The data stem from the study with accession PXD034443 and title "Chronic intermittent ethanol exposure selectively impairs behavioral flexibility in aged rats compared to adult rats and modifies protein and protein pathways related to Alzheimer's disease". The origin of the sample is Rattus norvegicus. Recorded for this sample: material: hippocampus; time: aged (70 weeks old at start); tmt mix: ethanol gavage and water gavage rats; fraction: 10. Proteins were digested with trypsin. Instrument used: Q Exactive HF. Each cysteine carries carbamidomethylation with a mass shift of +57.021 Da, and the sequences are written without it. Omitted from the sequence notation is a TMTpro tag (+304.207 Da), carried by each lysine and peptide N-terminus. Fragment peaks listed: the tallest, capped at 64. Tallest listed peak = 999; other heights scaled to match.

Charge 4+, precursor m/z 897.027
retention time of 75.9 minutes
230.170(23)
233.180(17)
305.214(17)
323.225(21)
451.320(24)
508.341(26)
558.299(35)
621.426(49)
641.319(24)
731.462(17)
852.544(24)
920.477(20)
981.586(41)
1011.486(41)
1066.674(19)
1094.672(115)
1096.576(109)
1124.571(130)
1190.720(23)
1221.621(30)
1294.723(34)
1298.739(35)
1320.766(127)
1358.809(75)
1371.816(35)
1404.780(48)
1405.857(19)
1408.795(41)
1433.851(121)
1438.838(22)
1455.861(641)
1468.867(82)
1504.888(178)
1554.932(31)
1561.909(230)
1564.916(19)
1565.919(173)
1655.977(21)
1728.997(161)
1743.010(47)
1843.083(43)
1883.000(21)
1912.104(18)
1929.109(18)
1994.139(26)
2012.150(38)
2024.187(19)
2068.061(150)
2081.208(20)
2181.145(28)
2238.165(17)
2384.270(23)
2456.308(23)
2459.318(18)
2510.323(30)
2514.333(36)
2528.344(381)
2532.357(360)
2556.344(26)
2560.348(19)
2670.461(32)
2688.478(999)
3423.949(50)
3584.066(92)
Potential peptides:
1. KDELPELAGPALSTVPPASLKPAASGR (near certain, 99%)
PTMs: only the fixed ones
Elemental formula: C142[13C]21H273N35[15N]6O47
Monoisotopic mass: 3584.0759 Da
Explained intensity: 35%
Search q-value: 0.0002
From protein: SNF-related serine/threonine-protein kinase (Snrk, Q63553)
Position in protein: 413-439
Annotated peaks: 305.21 = intact tag | 558.30 = y6 | 852.54 = b2 | 981.59 = b3 | 1066.67 = a4 | 1094.67 = b4 | 1190.72 = y9 | 1320.77 = b6 | 1358.81 = y11 | 1405.86 = a7 | 1433.85 = b7 | 1438.84 = y12-NH3 | 1455.86 = y12 | 1504.89 = b8 | 1554.93 = y13 | 1561.91 = b9 | 1655.98 = y14 | 1743.01 = y15 | 1843.08 = b12 | 1912.10 = b13-H2O | 2024.19 = y18 | 2081.21 = y19